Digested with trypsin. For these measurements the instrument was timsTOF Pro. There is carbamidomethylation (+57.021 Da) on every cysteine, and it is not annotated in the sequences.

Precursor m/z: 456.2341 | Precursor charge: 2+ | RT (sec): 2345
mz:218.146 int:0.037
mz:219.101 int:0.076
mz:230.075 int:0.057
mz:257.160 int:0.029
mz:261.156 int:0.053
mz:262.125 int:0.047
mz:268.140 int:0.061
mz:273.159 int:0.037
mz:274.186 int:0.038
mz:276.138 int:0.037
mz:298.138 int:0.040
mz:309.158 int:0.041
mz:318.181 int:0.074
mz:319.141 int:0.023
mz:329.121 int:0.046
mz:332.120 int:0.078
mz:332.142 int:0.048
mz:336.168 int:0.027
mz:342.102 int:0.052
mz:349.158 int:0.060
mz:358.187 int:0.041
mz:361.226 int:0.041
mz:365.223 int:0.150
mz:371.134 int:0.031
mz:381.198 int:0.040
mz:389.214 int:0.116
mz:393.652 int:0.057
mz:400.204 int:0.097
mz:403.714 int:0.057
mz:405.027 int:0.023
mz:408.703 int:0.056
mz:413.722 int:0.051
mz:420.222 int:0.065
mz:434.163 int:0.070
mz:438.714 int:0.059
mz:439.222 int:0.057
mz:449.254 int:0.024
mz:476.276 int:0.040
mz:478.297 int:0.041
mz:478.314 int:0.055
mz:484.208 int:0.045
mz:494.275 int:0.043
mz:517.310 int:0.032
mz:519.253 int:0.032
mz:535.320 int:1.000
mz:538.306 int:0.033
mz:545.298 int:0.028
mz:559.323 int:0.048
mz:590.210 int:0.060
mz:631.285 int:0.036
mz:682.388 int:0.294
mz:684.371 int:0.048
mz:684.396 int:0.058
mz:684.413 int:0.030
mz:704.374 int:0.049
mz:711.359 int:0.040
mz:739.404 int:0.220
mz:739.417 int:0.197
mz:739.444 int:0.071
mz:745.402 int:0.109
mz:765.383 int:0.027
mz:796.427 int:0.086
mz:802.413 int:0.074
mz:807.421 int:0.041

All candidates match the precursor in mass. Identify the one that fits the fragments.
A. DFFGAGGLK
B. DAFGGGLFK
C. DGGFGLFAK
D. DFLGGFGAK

Answer: C
Matched fragment ions of the b and y series: 1 for A, 2 for B, 8 for C and 2 for D.

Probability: 0.99
Matched peaks: 218.146 y2 | 478.297 y4 | 535.320 y5 | 682.388 y6 | 739.417 y7 | 796.427 y8 | 230.075 b3 | 434.163 b5 | 318.181 int FGL | 389.214 int GLFA